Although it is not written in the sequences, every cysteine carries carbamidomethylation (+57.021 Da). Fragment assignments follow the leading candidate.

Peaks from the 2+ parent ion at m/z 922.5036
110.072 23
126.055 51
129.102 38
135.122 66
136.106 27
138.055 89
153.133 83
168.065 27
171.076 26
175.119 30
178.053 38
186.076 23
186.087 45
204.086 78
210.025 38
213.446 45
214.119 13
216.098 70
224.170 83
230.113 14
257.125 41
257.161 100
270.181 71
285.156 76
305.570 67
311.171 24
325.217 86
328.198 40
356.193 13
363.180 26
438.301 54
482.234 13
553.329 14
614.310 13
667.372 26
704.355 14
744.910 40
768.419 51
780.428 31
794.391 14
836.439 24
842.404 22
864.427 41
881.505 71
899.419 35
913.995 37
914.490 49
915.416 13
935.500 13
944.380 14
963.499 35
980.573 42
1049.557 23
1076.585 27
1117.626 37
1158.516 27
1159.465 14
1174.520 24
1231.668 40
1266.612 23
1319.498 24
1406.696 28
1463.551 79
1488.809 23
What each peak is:
a4	257.161
y3	325.217
y1	153.133
y2	224.170
b4	285.156
y8	881.505
int(TN)	216.098
y1-H2O	135.122
y4	438.301
y7	768.419
p-NH3 2+ 13C	914.490
b3	186.087
y9	980.573
b10	864.427
y14 2+	744.910
a5	328.198
y11	1231.668
y10	1117.626
p-NH3 2+	913.995
b11	963.499
y15 2+	780.428
b15	1406.696
y1-NH3	136.106
b12	1076.585
y6	667.372
a10	836.439
Imm-H	110.072
y14	1488.809
y5	553.329
b7-H2O	482.234
int(GGV)	214.119
b5	356.193
a11	935.500
Top candidate: AGGVASGLNHVLTNDLTAK[Label:13C(6)] - secure, 99%
Elemental formula: C72[13C]6H132N24O27
Share of listed intensity explained: 57%
Bond coverage: 14 of 18
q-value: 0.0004
Protein: Scinderin (Scin, Q60604)
Taxon: Mus musculus

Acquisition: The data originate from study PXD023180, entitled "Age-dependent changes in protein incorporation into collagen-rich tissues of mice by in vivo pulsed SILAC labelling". This one is from Mus musculus. Sample details: treatment: pulsed SILAC heavy lysine diet. Digestion: trypsin. The technique used to fragment the peptides was HCD.